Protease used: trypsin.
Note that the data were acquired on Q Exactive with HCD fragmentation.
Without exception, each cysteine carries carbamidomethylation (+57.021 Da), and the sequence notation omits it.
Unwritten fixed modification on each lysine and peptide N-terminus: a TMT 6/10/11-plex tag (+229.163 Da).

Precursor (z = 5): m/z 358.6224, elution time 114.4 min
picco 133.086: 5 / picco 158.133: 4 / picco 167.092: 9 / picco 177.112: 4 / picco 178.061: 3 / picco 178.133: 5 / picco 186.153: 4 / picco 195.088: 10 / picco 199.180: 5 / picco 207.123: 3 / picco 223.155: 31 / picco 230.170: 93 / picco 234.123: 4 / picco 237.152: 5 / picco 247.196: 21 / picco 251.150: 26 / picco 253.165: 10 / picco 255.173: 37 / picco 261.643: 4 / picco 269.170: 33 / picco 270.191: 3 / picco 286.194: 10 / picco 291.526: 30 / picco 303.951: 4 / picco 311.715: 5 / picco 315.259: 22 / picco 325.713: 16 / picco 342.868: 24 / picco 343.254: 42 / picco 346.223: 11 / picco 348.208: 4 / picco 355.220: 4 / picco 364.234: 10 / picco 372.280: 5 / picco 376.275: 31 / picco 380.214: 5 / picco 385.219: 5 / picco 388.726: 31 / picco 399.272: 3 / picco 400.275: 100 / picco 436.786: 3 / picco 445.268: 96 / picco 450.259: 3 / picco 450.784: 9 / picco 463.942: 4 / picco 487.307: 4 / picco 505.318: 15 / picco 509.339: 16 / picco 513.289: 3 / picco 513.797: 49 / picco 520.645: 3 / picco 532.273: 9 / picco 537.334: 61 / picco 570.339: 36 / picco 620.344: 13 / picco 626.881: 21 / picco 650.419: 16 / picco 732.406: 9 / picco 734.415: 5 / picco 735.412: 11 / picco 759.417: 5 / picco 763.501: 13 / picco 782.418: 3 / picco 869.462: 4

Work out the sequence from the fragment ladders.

In neutral form, the 5+ precursor at m/z 358.6224 has a mass of 1788.076 Da.

y series (read from the C-terminus; start 19.018, water plus a proton):
y1 376.275: +357.257 = K(+229.16)
y2 505.318: +129.043 = E
y3 620.344: +115.026 = D
The whole peptide (MH+) lies 1168.74 above the last y ion, matching unidentified residues

The b ladder begins at 1.007 (a proton) and is read from the N-terminus:
b1 343.254: +342.247 = L/I with the terminal +229.16
b2 400.275: +57.021 = G
b3 537.334: +137.059 = H
b4 650.419: +113.085 = L/I
b5 763.501: +113.082 = L/I

Joining the ladders at b 763.501 and y 620.344: 406.25 = unidentified residues

The steps fix LGHLL{406.25}DEK, where a mass stands for residues that they leave open. Read L as L or I.

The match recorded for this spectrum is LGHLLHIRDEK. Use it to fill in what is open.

- HIR: calculated 406.244, observed 406.25
Peptide mass: 1788.078 Da (calculated).

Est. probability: 0.99
Labelled peaks: 376.275 -> y1 | 505.318 -> y2 | 253.165 -> y2^2+ | 620.344 -> y3 | 388.726 -> y4^2+ | 445.268 -> y5^2+ | 513.797 -> y6^2+ | 342.868 -> y6^3+ | 570.339 -> y7^2+ | 626.881 -> y8^2+ | 463.942 -> y9^3+ | 343.254 -> b1 | 400.275 -> b2 | 537.334 -> b3 | 269.170 -> b3^2+ | 650.419 -> b4 | 325.713 -> b4^2+ | 763.501 -> b5 | 450.784 -> b6^2+ | 487.307 -> y2-18 | 759.417 -> y4-17 | 380.214 -> y4-17^2+ | 315.259 -> a1 | 372.280 -> a2 | 509.339 -> a3 | 355.220 -> parent-17^5+ | 167.092 -> GH-28 internal | 195.088 -> GH internal | 223.155 -> HL-28 internal | 251.150 -> HL internal | 270.191 -> IR internal | 364.234 -> HLL internal | 385.219 -> IRD internal | 230.170 -> whole tag